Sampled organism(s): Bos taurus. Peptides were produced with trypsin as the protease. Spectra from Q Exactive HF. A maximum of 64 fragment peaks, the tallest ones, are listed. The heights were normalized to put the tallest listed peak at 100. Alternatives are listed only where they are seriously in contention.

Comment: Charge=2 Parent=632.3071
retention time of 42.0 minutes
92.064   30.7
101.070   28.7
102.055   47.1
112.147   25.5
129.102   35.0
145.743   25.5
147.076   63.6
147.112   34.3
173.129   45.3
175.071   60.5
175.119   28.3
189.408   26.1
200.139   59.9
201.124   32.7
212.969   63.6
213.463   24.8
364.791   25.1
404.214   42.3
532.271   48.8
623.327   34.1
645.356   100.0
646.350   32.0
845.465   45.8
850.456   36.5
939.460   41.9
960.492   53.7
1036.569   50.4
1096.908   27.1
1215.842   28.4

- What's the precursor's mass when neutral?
  Evaluating 2 × (m/z − 1.00728) gives 1262.600 Da.

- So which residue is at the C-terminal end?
  Lysine, i.e. K.

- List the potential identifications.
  {"SSEDSLLQDAAK": 0.99}

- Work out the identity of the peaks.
  - 147.11: y1
- 404.21: y4
- 532.27: y5
- 645.36: y6
- 845.47: y8
- 960.49: y9
- 175.07: b2
- 129.10: y1-H2O
- 200.14: y2-H2O
- 201.12: y2-NH3
- 147.08: a2
- 101.07: Imm-Q
- 102.06: Imm-E

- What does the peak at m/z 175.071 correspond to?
  Ion: b2. m/z: 175.071. Corresponds to the first 2 residues (SS), charge 1+.

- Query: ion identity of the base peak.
  That's y6 at m/z 645.356, in other words the last 6 residues (LQDAAK), charge 1+.

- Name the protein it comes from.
  Ubiquitin carboxyl-terminal hydrolase isozyme L1 (UCHL1, P23356), residues 217 to 228.

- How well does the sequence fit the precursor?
  Error +0.5 ppm vs. calculated m/z 632.3068.